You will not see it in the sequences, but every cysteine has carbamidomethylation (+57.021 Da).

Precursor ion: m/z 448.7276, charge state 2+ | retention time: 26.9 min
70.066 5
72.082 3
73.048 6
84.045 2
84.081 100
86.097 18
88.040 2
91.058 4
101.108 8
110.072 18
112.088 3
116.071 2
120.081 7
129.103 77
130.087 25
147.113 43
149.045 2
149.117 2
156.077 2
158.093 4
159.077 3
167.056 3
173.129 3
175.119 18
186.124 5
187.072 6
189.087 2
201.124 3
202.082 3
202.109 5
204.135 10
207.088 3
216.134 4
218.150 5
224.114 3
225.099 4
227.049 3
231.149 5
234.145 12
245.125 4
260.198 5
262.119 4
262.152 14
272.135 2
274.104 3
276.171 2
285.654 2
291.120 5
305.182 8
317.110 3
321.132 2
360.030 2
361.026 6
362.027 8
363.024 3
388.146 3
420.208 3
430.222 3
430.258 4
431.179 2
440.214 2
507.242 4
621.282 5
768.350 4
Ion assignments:
- 84.081: immonium K-NH3
- 88.040: immonium D
- 101.108: a1
- 120.081: immonium F
- 129.103: y1-H2O
- 130.087: y1-NH3
- 147.113: y1
- 216.134: y2-H2O
- 234.145: y2
- 274.104: SDA internal
- 276.171: b2
- 305.182: y3
- 317.110: NSD internal
- 388.146: NSDA internal
- 420.208: y4
- 440.214: p-NH3²⁺
- 507.242: y5
- 621.282: y6
- 768.350: y7
Candidate sequences:
1) KFNSDASK 0.99
Elemental formula: C38H61N11O14; Monoisotopic mass: 895.4399 Da; Error: +0.8 ppm; Cleavages seen: 7 of 7; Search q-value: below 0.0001; Measured neutral mass: 895.441 Da

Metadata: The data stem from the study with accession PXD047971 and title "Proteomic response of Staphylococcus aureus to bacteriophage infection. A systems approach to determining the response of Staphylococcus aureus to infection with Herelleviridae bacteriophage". The biological source of the sample is Staphylococcus aureus. The sample: strain: SA191REV (sequence type 239); material: cells; medium: LB. The proteins underwent trypsin digestion. Spectra from Q Exactive HF.